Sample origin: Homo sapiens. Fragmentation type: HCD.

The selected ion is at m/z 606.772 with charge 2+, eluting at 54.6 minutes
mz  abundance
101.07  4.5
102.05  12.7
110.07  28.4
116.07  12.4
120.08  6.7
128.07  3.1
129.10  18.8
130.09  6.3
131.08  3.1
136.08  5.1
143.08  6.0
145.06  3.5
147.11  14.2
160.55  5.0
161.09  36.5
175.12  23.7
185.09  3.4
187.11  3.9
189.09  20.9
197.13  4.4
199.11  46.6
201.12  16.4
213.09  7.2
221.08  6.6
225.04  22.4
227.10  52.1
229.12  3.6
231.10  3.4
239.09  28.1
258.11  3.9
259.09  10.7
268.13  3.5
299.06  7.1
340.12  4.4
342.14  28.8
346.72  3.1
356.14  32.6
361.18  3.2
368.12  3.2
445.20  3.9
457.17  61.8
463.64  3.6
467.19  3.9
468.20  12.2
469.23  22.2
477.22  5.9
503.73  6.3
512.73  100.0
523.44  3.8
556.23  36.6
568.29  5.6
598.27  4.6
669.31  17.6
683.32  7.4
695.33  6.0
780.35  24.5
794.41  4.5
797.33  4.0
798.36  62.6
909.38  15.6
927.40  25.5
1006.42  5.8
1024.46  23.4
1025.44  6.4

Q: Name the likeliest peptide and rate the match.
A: TSPEELVN[Deamidated]DHA (prob. 0.99)

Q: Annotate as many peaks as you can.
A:
mz,ion
102.05,Imm-E
110.07,Imm-H
161.09,a2
185.09,int SP
189.09,b2
231.10,int EE-CO
259.09,int EE
268.13,b3-H2O
342.14,y3
356.14,int PEE
368.12,int N[Deamidated]DH
457.17,y4
469.23,int PEEL
503.73,y9-H2O^2+
512.73,y9^2+
556.23,y5
568.29,int PEELV
669.31,y6
780.35,y7-H2O
798.36,y7
927.40,y8
1024.46,y9

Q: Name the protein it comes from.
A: Sperm protein associated with the nucleus on the X chromosome C (SPANXC, Q9NY87), residues 62 to 72; it is shared, with other genes numbering 1.

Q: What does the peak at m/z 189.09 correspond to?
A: The ion at m/z 189.09 is b2, corresponding to the first 2 residues (TS), charge 1+.

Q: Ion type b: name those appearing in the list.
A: b2.

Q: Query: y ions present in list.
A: y3, y4, y5, y6, y7, y8 and y9.